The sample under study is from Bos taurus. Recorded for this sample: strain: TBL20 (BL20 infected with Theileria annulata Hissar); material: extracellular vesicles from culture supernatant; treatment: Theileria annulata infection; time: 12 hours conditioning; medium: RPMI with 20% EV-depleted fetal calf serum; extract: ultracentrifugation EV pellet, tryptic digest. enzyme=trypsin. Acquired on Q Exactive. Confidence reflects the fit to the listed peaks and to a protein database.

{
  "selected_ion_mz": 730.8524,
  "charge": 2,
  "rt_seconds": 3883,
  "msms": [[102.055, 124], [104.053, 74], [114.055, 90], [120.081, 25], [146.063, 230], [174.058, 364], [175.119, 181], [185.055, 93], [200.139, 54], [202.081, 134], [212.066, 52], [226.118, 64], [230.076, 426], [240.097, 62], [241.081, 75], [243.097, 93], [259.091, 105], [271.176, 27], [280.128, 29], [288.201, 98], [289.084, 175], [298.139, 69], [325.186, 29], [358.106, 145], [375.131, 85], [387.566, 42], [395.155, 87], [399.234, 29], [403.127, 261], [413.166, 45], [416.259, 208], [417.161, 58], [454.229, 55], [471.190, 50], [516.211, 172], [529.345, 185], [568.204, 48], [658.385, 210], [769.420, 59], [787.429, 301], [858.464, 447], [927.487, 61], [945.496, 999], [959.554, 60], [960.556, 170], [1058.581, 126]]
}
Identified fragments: 945.496 (y8) | 858.464 (y7) | 230.076 (int. DN) | 174.058 (b1) | 787.429 (y6) | 403.127 (b3) | 146.063 (a1) | 658.385 (y5) | 416.259 (y3) | 529.345 (y4) | 175.119 (y1) | 289.084 (b2) | 516.211 (b4) | 202.081 (int. DN-CO) | 1058.581 (y9) | 102.055 (E immonium) | 259.091 (int. EE) | 288.201 (y2) | 375.131 (a3) | 241.081 (int. EE-H2O) | 104.053 (M immonium) | 927.487 (y8-H2O) | 769.420 (y6-H2O) | 417.161 (int. SAEE) | 399.234 (y3-NH3) | 271.176 (y2-NH3)
Likeliest peptide: [Acetyl]-MDNLSAEEIQIR
Confidence: 99%
Chemical formula: C60H101N17O23S
Precursor mass error: -5.1 ppm
Explained intensity: 79%
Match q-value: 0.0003
Protein: Synaptosomal-associated protein (SNAP23, A0ABZ3NNG4)
Location: 1-12